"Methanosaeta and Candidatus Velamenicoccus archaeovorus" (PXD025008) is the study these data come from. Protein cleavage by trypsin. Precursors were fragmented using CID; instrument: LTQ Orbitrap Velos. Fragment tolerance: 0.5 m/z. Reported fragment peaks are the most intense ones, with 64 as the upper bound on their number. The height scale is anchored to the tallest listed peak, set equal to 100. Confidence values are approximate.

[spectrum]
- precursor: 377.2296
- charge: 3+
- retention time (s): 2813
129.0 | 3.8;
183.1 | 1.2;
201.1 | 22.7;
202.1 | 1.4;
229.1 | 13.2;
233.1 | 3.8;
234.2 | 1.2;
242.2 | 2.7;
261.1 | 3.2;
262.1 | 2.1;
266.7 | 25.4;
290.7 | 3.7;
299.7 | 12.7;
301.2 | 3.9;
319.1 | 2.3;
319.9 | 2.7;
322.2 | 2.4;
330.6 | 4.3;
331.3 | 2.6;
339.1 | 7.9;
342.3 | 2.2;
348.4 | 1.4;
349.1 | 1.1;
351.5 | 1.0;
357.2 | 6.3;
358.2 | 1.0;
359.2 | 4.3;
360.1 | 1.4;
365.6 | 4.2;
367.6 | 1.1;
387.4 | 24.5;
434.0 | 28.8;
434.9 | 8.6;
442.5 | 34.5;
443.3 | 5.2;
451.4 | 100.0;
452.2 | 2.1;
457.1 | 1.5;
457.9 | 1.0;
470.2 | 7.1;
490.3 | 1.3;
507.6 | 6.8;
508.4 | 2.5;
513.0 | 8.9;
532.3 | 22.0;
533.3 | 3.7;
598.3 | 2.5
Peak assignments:
* 322.2 = y2 +FR
* 532.3 = y4 +PI
* 266.7 = y4^2
* 330.6 = y5^2 +K
* 387.4 = y6^2 +I
* 451.4 = y7^2 +Q
* 229.1 = b2 +DL
* 357.2 = b3 +Q
* 470.2 = b4 +I
* 598.3 = b5 +K
* 299.7 = b5^2
* 201.1 = a2
* 358.2 = b3 isotope
* 533.3 = y4 isotope
Hits:
1. DLQIKPIFR, probability 0.99
Modifications: none
Theoretical neutral mass: 1128.6655 Da
Bonds covered: 5 of 8
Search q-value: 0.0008